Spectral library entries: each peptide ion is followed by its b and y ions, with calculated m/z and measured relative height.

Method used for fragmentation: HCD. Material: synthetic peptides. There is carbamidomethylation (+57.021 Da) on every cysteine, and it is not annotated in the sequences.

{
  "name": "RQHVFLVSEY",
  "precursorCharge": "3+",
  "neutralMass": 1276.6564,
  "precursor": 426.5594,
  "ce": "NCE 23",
  "msms": [[182.081, 999, "y1"], [261.151, 32, "b4++"], [311.124, 11, "y2"], [334.685, 185, "b5++"], [391.227, 498, "b6++"], [422.226, 35, "b3"], [440.761, 287, "b7++"], [484.277, 213, "b8++"], [521.294, 70, "b4"], [548.799, 109, "b9++"], [668.363, 103, "b5"], [781.447, 134, "b6"], [880.515, 45, "b7"], [967.547, 13, "b8"]]
}

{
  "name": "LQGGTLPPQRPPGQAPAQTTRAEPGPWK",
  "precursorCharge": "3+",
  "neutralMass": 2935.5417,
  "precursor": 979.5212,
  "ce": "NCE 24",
  "msms": [[147.113, 30, "y1"], [242.150, 145, "b2"], [430.245, 36, "y3"], [457.241, 59, "b5"], [570.325, 196, "b6"], [584.319, 206, "y5"], [719.875, 94, "y13++"], [749.910, 67, "b15++"], [896.460, 27, "y17++"], [944.987, 74, "y18++"], [1023.037, 29, "y19++"], [1135.593, 103, "y21++"], [1177.122, 286, "b23++"], [1184.120, 999, "y22++"], [1240.661, 81, "y23++"], [1254.159, 33, "b25++"], [1291.185, 33, "y24++"], [1319.696, 35, "y25++"], [1348.207, 309, "y26++"], [1395.725, 38, "b27++"], [1438.744, 30, "y13"]]
}

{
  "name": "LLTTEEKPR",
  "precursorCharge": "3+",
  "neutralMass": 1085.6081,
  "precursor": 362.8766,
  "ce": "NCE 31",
  "msms": [[175.119, 78, "y1"], [200.637, 14, "y3++"], [227.175, 107, "b2"], [265.158, 49, "y4++"], [272.172, 494, "y2"], [329.680, 61, "y5++"], [380.203, 541, "y6++"], [400.267, 354, "y3"], [430.727, 491, "y7++"], [487.269, 129, "y8++"], [529.309, 754, "y4"], [658.352, 999, "y5"], [759.400, 671, "y6"], [860.447, 193, "y7"]]
}

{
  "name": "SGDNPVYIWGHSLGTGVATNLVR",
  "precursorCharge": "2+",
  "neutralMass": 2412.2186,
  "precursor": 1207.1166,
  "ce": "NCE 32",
  "msms": [[175.119, 170, "y1"], [374.131, 264, "b4"], [471.183, 101, "b5"], [570.252, 340, "b6"], [673.399, 135, "y6"], [733.315, 428, "b7"], [846.399, 355, "b8"], [922.494, 121, "y17++"], [987.558, 398, "y10"], [1020.555, 526, "y19++"], [1077.576, 160, "y20++"], [1100.642, 139, "y11"], [1187.674, 590, "y12"], [1324.733, 406, "y13"], [1381.755, 999, "y14"], [1567.834, 784, "y15"], [1680.918, 168, "y16"]]
}